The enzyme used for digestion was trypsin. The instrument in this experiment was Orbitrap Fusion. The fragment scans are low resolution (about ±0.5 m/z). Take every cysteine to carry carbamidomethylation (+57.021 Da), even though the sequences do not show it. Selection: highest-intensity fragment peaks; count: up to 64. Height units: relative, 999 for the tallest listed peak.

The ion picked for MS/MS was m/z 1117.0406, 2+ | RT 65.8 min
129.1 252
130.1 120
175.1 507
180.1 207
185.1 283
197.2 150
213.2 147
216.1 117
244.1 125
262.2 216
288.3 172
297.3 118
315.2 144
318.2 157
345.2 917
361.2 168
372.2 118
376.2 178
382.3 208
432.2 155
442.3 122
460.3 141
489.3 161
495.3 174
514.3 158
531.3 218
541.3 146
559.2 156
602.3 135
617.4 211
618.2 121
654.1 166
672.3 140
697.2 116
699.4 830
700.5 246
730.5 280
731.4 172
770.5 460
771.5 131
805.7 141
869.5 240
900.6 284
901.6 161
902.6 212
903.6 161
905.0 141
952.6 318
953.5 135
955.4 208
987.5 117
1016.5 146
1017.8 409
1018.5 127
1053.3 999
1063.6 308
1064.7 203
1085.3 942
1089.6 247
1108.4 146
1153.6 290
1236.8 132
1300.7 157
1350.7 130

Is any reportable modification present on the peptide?
Yes, record oxidation on M2 and oxidation on M13.

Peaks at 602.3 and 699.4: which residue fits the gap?
A residue mass of 97.1, that of proline (P), matches the observed gap of 97.1.

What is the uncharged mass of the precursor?
Take the m/z, subtract 1.00728, multiply what remains by 2, and you get 2232.067 Da.

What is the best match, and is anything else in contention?
LM[Oxidation]GAGITSDAFHM[Oxidation]VAPAADGLR (high, 99%)

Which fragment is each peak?
175.1 y1; 288.3 y2; 318.2 b3; 345.2 y3; 361.2 a4; 442.3 y4-18; 460.3 y4; 514.3 y5-17; 531.3 y5; 541.3 b6-18; 559.2 b6; 602.3 y6; 699.4 y7; 700.5 y7+i; 770.5 y8; 771.5 y8+i; 869.5 y9; 1016.5 y10; 1153.6 y11; 1300.7 y12

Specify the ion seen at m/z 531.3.
m/z 531.3 corresponds to y5, i.e. the last 5 residues (ADGLR), charge 1+.

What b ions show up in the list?
b3 and b6.